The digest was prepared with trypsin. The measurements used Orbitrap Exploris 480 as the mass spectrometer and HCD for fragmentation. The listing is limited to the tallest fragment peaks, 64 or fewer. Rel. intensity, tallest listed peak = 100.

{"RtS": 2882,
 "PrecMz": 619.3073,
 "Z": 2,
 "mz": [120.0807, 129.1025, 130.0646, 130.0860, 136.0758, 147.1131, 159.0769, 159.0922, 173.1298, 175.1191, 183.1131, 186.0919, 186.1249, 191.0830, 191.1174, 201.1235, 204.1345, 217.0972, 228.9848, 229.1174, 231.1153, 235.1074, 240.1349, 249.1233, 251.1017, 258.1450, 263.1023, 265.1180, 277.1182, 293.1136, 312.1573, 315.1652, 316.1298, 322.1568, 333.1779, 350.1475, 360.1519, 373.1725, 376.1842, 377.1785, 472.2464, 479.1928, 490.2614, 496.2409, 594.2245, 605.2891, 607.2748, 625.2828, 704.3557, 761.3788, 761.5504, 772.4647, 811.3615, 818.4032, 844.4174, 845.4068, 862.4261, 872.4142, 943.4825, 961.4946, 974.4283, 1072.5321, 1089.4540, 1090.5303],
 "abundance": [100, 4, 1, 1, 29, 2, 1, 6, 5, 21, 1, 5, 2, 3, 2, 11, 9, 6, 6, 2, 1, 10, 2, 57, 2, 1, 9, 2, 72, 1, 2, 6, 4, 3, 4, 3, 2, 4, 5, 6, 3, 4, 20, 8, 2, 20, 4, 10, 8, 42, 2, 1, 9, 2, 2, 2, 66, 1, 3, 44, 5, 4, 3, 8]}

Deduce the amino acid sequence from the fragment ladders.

The neutral mass calculated from the precursor m/z 619.3073 and charge 2+ is 1236.600 Da.

The y series is read from the C-terminus and starts from water plus a proton (19.018):
y1 175.1191: +156.1013 = R
y3 377.1785: +202.0594 = a mass that would fit A + M, or D + S
y4 490.2614: +113.0829 = L/I
y5 605.2891: +115.0277 = D
y6 704.3557: +99.0666 = V
y7 761.3788: +57.0231 = G
y8 862.4261: +101.0473 = T
y9 961.4946: +99.0685 = V
y10 1090.5303: +129.0357 = E
How far from the last y ion to MH+? 147.08 = F

b ladder (N-terminus first), start = proton (1.007):
b2 277.1182: +276.1109 = a mass that would fit E + F
b3 376.1842: +99.0660 = V

Combined: FEVTGVDL[202.0594 Da]R. These steps give only the mass of each gap. L is written for L/I.

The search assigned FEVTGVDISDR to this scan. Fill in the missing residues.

202.0594 = SD (calculated 202.059)
Calculated mass 1236.599 Da; observed 1236.600 Da.

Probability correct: 99%
Annotation: imm. F at 120.0807, int. TG at 159.0769, int. VT-CO at 173.1298, y1+ at 175.1191, int. VT-H2O at 183.1131, int. VT at 201.1235, int. EV at 229.1174, int. VTG-H2O at 240.1349, a2+ at 249.1233, int. VTG at 258.1450, b2+ at 277.1182, y3-NH3+ at 360.1519, int. TGVD at 373.1725, b3+ at 376.1842, y3+ at 377.1785, y4-H2O+ at 472.2464, y4+ at 490.2614, y5+ at 605.2891, y6+ at 704.3557, y7+ at 761.3788, y8-H2O+ at 844.4174, y8-NH3+ at 845.4068, y8+ at 862.4261, y9-H2O+ at 943.4825, y9+ at 961.4946, y10-H2O+ at 1072.5321, y10+ at 1090.5303
Likely interfering peptide: FDYWEYEGK/2 at m/z 618.76, with y1+ at 147.1131, y2+ at 204.1345, b2+ at 263.1023, y3+ at 333.1779, y4+ at 496.2409, y5+ at 625.2828, y6+ at 811.3615, y7+ at 974.4283, y8+ at 1089.4540